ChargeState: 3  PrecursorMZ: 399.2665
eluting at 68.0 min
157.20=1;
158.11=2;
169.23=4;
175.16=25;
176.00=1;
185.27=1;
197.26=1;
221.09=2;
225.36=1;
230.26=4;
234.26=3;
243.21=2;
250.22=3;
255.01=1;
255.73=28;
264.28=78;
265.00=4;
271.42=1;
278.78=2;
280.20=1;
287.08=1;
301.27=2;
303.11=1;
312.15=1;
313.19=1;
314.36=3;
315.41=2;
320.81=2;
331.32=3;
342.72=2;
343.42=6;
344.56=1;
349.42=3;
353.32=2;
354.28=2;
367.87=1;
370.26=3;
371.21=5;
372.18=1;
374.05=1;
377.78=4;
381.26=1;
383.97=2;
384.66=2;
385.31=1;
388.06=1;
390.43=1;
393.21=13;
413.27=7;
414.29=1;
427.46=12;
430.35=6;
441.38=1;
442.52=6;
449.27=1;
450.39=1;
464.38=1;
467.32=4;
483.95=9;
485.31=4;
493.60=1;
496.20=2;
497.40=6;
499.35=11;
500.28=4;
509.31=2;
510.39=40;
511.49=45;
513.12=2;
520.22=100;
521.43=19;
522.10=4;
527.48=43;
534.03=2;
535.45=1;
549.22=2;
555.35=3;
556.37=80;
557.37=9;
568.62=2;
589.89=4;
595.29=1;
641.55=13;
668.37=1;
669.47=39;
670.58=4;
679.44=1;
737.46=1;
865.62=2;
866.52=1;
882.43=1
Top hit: (+229.16)-LVGGLPVRR, probability 0.99
Monoisotopic mass: 1194.7764 Da
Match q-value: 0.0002
Organism: Paratrimastix pyriformis
Precursor neutral mass: 1194.778 Da
Residues whose order the peaks leave open: none
Explained peaks: y1+ (175.16), y4++ (264.28), y5++ (320.81), y2+ (331.32), b1+ (343.42), y6++ (349.42), y7++ (377.78), b6++ (383.97), precursor-H2O+++ (393.21), y3-NH3+ (413.27), y3-NH3+ M+1 (414.29), y8++ (427.46), y3+ (430.35), b3+ (499.35), b3+ M+1 (500.28), y4-NH3+ (510.39), b8++ (511.49), y4+ (527.48), b4+ (556.37), b4+ M+1 (557.37), b5+ (669.47), b5+ M+1 (670.58)

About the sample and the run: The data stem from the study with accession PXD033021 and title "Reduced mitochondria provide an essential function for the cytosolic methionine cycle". Sample: Paratrimastix pyriformis. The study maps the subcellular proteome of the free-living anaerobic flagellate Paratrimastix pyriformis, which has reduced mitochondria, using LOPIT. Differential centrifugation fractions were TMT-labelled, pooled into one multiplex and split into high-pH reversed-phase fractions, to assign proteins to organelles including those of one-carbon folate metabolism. Sample details: material: cells; tmt channels: differential centrifugation subcellular fractions (LOPIT). Proteins were proteolysed with trypsin. Spectra from Orbitrap Fusion, fragmentation method CID. Expect fragment mass errors of up to 0.5 m/z.